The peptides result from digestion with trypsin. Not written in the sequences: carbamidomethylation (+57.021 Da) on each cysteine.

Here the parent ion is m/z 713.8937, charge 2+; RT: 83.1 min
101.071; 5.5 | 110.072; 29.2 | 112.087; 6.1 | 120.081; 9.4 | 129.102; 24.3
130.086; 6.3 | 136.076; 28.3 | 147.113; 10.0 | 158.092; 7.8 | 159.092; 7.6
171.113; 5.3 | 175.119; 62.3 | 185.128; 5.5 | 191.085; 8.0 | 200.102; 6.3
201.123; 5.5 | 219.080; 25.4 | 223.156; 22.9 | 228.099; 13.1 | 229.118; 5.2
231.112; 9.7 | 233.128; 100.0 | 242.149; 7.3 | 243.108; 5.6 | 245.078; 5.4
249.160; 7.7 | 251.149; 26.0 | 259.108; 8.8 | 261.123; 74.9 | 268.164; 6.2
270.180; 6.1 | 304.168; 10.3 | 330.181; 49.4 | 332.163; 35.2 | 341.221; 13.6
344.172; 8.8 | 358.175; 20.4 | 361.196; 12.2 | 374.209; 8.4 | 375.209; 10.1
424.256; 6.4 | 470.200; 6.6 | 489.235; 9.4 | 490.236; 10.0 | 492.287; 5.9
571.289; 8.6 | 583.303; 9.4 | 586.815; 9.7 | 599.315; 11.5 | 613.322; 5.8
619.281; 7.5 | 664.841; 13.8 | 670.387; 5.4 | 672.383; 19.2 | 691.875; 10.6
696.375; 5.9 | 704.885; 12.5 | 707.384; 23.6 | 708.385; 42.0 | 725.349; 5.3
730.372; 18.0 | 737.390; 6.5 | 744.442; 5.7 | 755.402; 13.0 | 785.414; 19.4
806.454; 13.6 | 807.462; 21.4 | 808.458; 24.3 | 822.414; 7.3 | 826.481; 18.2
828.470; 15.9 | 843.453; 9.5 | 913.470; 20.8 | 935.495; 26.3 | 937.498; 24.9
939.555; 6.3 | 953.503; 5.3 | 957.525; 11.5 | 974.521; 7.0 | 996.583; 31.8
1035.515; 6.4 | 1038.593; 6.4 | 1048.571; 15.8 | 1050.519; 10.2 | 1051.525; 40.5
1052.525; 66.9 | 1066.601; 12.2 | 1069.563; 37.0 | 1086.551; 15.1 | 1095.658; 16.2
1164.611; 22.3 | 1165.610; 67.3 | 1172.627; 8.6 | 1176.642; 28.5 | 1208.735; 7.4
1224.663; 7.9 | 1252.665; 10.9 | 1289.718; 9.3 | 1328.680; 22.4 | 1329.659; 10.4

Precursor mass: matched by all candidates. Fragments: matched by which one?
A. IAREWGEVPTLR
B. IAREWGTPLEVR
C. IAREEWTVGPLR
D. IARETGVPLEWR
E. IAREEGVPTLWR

Answer: E
Compare the matched b and y ions: 5 for A, 5 for B, 7 for C, 8 for D and 11 for E.

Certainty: 0.99
Labelled peaks: 112.087 Imm-R-NH3 | 158.092 y1-NH3 | 159.092 Imm-W | 175.119 y1 | 185.128 b2 | 344.172 y2-NH3 | 361.196 y2 | 599.315 b5 | 613.322 y10-NH3^2+ | 672.383 y5 | 704.885 p-H2O^2+ | 737.390 b7-H2O | 755.402 b7 | 828.470 y7 | 935.495 b9-H2O | 953.503 b9 | 957.525 y8 | 1048.571 b10-H2O | 1086.551 y9 | 1252.665 b11